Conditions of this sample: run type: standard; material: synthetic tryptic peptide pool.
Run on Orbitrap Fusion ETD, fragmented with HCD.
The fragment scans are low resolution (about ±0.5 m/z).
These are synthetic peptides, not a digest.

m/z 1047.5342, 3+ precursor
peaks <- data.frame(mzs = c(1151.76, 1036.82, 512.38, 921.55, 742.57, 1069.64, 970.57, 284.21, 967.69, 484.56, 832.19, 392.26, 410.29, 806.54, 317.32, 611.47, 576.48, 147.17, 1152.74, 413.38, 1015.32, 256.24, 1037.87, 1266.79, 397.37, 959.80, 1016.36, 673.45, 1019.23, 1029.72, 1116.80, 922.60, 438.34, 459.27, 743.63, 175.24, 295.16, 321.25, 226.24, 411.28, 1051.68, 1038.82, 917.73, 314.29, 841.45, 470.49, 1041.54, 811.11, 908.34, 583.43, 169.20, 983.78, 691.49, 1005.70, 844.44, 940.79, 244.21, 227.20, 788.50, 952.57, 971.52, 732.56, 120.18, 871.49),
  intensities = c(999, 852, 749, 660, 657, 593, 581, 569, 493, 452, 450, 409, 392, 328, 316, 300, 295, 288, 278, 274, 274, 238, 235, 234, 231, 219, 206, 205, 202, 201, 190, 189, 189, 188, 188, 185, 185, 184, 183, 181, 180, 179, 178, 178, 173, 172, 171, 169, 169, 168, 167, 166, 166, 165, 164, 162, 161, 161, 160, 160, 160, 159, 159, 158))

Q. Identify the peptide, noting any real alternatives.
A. SPEVVVDDEVPGPSAPWIDPSPQPQSLGLK, 99%

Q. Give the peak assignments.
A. 147.17 y(1)+; 314.29 b(3)+; 317.32 y(3)+; 413.38 b(4)+ or y(4)-NH3+; 484.56 y(9)++; 512.38 b(5)+; 576.48 y(11)++; 583.43 a(6)+; 611.47 b(6)+; 742.57 y(7)+; 743.63 y(7)+ isotope; 788.50 b(16)++; 832.19 y(15)++; 841.45 b(8)+; 952.57 b(9)-H2O+; 959.80 y(18)++; 967.69 y(9)+; 970.57 b(9)+; 971.52 b(9)+ isotope; 1036.82 y(20)++; 1051.68 b(10)-H2O+; 1069.64 b(10)+; 1151.76 y(11)+; 1152.74 y(11)+ isotope; 1266.79 y(12)+

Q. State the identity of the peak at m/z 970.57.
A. The peak at m/z 970.57 belongs to b(9)+, i.e. the first 9 residues (SPEVVVDDE), charge 1+.

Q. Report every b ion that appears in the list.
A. b3, b5, b6, b8, b9, b10 and b16.

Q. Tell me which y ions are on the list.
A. y1, y3, y7, y9, y11, y12, y15, y18 and y20.